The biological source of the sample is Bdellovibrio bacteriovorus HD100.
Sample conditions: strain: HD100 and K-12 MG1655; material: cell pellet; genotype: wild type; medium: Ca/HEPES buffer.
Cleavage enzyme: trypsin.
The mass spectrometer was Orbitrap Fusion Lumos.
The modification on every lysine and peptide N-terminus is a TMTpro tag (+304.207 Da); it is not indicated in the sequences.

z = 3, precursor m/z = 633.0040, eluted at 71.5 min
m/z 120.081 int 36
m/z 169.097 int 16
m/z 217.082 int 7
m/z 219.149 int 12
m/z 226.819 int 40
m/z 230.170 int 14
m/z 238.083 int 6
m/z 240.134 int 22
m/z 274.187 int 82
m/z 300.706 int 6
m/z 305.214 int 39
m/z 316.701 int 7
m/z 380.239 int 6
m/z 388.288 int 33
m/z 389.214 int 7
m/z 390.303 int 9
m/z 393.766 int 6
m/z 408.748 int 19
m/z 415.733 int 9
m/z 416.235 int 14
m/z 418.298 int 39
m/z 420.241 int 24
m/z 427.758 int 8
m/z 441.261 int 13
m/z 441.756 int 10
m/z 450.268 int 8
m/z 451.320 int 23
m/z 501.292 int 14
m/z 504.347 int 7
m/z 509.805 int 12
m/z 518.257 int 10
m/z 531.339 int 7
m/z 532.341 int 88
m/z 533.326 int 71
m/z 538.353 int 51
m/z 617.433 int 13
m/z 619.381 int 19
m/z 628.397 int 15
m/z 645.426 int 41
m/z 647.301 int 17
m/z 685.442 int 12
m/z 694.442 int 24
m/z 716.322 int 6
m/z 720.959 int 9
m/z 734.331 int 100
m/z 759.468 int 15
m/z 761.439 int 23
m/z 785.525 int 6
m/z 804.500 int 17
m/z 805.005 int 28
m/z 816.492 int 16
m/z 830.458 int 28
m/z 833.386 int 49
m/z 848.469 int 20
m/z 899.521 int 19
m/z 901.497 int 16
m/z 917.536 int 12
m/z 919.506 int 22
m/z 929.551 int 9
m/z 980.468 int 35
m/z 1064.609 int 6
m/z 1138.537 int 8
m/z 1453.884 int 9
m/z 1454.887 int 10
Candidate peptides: {"INLNGTFVSEEDVR": "99%"}
Mods: only the fixed ones
Mass error: -0.6 ppm
Bond coverage: 12 of 13
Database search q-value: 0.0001
From protein: Biopolymer transporter ExbD (AZI86_08885, A0A150WSD0)
Residues: 72-85
Precursor neutral mass: 1895.990 Da
Ions assigned:
* 120.08 = imm. F
* 217.08 = int SE
* 274.19 = y2
* 305.21 = intact tag
* 389.21 = y3
* 390.30 = a1
* 418.30 = b1
* 504.35 = a2
* 518.26 = y4
* 532.34 = b2
* 617.43 = a3
* 628.40 = b3-NH3
* 645.43 = b3
* 647.30 = y5
* 716.32 = y6-H2O
* 734.33 = y6
* 759.47 = b4
* 816.49 = b5
* 899.52 = b6-H2O
* 917.54 = b6
* 980.47 = y8
* 1064.61 = b7
* 1138.54 = y10